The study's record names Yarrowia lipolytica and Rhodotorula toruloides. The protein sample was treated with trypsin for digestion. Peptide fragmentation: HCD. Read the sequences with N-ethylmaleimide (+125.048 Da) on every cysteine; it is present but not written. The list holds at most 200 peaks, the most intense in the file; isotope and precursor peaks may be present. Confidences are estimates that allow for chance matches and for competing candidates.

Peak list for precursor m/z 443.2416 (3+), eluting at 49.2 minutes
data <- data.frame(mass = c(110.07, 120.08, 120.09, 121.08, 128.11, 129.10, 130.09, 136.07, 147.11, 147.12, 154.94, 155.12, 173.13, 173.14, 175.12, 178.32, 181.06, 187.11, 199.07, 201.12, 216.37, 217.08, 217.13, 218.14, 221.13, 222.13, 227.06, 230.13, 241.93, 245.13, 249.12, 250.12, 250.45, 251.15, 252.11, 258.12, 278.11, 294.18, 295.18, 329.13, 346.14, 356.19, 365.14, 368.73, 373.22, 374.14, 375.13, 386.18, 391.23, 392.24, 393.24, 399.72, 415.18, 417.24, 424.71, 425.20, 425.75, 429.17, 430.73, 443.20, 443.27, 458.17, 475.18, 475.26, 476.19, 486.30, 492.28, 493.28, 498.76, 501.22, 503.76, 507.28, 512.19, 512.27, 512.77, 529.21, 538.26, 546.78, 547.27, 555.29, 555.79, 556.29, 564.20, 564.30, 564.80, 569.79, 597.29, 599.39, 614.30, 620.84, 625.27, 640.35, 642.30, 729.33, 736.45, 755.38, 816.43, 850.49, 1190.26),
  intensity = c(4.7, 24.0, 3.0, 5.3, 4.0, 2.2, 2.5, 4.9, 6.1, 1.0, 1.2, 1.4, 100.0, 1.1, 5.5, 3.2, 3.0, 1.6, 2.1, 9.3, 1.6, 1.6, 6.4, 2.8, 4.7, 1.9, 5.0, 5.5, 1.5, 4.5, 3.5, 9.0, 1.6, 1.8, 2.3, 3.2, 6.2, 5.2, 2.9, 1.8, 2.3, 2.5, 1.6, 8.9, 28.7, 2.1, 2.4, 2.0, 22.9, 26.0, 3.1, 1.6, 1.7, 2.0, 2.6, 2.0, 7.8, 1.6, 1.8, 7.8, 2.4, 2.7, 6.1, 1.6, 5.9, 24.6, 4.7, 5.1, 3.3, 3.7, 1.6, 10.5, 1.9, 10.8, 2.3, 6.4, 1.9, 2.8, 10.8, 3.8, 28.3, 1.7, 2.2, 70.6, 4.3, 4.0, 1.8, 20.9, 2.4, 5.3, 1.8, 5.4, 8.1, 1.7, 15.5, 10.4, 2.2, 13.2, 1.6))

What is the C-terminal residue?
R, arginine.

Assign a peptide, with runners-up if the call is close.
#1 SINYNHLLPTR (99%)

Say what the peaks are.
110.07 is imm H, 136.07 is imm Y, 173.13 is a2, 175.12 is y1, 187.11 is y3^2, 201.12 is b2, 250.12 is int NY-28, 251.15 is int HL, 252.11 is int NH, 278.11 is int NY, 356.19 is y3-17, 368.73 is y6^2, 373.22 is y3, 417.24 is y7-17^2, 425.75 is y7^2, 486.30 is y4, 498.76 is y8-17^2, 507.28 is y8^2, 529.21 is int NYNH, 555.29 is y9-18^2, 555.79 is y9-17^2, 556.29 is y9-17^2 13C, 564.30 is y9^2, 564.80 is y9^2 13C, 599.39 is y5, 620.84 is y10^2, 729.33 is b6, 736.45 is y6, 850.49 is y7